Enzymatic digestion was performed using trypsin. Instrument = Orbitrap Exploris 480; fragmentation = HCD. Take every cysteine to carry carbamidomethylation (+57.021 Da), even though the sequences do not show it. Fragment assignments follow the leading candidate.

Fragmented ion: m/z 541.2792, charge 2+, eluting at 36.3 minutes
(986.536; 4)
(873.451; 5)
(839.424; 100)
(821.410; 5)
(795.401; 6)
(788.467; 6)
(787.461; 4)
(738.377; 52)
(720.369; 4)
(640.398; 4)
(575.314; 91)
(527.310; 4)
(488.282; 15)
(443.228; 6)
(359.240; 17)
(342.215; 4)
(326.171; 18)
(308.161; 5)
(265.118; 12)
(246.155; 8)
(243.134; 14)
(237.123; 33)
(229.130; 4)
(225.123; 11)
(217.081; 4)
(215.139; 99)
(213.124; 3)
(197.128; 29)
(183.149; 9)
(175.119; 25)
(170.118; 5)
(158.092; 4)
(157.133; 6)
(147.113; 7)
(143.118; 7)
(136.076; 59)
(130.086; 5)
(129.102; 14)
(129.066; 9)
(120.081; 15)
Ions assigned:
- 175.119: y1 +R
- 246.155: y2 +A
- 359.240: y3 +L
- 488.282: y4 +E
- 575.314: y5 +S
- 738.377: y6 +Y
- 839.424: y7 +T
- 243.134: b2 +EI
- 158.092: y1-NH3
- 229.130: y2-NH3
- 342.215: y3-NH3
- 720.369: y6-H2O
- 821.410: y7-H2O
- 225.123: b2-H2O
- 326.171: b3-H2O
- 215.139: a2
- 217.081: SE internal
- 237.123: TY-CO internal
- 265.118: TY internal
- 136.076: immonium Y
First choice: EITYSELAR
Probability: 0.99
PTMs: none | Formula: C47H76N12O17 | Calculated mass: 1080.5451 Da | Cleavages seen: 7 of 8 | Order not fixed by the main ion series: E1-I2